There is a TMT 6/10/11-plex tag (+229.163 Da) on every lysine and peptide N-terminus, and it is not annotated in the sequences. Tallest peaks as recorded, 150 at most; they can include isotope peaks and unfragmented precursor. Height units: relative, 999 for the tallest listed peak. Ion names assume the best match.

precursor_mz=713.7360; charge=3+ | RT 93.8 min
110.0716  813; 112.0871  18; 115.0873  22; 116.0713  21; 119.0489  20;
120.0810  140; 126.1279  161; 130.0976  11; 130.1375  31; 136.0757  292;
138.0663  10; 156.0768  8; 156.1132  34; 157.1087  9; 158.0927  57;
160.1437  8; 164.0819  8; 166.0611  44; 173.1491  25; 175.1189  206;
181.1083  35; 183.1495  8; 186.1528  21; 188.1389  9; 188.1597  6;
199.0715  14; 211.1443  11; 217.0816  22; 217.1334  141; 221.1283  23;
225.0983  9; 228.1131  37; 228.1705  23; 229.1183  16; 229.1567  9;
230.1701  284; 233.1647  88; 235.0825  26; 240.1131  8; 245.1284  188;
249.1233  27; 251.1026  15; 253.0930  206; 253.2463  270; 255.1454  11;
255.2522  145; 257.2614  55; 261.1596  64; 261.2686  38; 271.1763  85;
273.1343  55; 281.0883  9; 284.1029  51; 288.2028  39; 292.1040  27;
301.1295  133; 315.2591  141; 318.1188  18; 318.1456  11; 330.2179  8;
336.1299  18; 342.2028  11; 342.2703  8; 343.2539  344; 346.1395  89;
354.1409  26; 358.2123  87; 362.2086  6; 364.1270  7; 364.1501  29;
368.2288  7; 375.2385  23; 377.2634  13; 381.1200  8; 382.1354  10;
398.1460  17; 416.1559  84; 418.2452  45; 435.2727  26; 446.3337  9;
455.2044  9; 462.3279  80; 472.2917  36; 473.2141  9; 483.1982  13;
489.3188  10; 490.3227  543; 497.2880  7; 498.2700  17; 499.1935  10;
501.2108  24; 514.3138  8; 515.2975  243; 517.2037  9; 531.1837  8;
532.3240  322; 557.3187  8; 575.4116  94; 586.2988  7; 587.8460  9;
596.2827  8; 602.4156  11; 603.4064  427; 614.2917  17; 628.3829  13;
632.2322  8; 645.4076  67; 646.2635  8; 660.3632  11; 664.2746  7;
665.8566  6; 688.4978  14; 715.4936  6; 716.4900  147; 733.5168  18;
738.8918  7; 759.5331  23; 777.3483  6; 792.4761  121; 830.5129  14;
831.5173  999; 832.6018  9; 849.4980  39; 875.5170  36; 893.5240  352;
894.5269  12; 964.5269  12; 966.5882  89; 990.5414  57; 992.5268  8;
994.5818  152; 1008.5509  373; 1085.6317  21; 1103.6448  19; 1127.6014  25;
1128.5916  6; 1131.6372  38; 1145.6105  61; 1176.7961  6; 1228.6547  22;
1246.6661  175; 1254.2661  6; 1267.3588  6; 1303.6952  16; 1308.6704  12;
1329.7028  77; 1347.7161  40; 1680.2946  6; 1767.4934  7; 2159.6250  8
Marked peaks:
* 175.1189 = y1
* 288.2028 = y2
* 435.2727 = y3
* 532.3240 = y4
* 645.4076 = y5
* 792.4761 = y6
* 893.5240 = y7
* 1008.5509 = y8
* 1145.6105 = y9
* 1308.6704 = y10
* 343.2539 = b1
* 490.3227 = b2
* 603.4064 = b3
* 716.4900 = b4
* 831.5173 = b5
* 994.5818 = b6
* 1131.6372 = b7
* 1246.6661 = b8
* 1347.7161 = b9
* 157.1087 = y1-H2O
* 158.0927 = y1-NH3
* 271.1763 = y2-NH3
* 418.2452 = y3-NH3
* 514.3138 = y4-H2O
* 515.2975 = y4-NH3
* 628.3829 = y5-NH3
* 875.5170 = y7-H2O
* 990.5414 = y8-H2O
* 1127.6014 = y9-H2O
* 557.3187 = b7-H2O²⁺
* 1228.6547 = b8-H2O
* 1329.7028 = b9-H2O
* 738.8918 = b10-H2O²⁺
* 315.2591 = a1
* 462.3279 = a2
* 575.4116 = a3
* 688.4978 = a4
* 966.5882 = a6
* 1103.6448 = a7
* 183.1495 = int IP-CO
* 199.0715 = int DT-H2O
* 211.1443 = int IP
* 217.0816 = int DT
* 217.1334 = int PF-CO
* 221.1283 = int TF-CO
* 225.0983 = int HD-CO
* 229.1183 = int LD
* 233.1647 = int FI-CO
* 245.1284 = int PF
* 249.1233 = int TF
* 253.0930 = int HD
* 261.1596 = int FI
* 273.1343 = int YH-CO
* 301.1295 = int YH
* 336.1299 = int HDT-H2O
* 342.2028 = int ILD
* 346.1395 = int DTF-H2O
* 354.1409 = int HDT
* 358.2123 = int FIP
* 362.2086 = int TFI
* 364.1501 = int DTF
* 416.1559 = int DYH
* 501.2108 = int HDTF
* 517.2037 = int YHDT
* 531.1837 = int DYHD
* 110.0716 = immonium H
* 112.0871 = immonium R-NH3
* 120.0810 = immonium F
* 136.0757 = immonium Y
* 230.1701 = cleaved tag
* 126.1279 = reporter ion
* 130.1375 = reporter ion
* 894.5269 = y7+i
Rank 1: LFILDYHDTFIPFLR (0.99)
Mods: only the fixed ones; Calculated mass: 2138.1767 Da; Explained intensity: 85%; Bond coverage: 14 of 14; Precursor neutral mass: 2138.186 Da; Residues whose order the peaks leave open: none

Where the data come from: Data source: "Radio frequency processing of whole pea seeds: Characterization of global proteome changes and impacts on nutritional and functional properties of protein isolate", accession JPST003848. Species of origin: Lathyrus oleraceus subsp. oleraceus. Recorded for this sample: material: seed protein isolate. Protein digestion was performed with trypsin. Instrument | Q Exactive.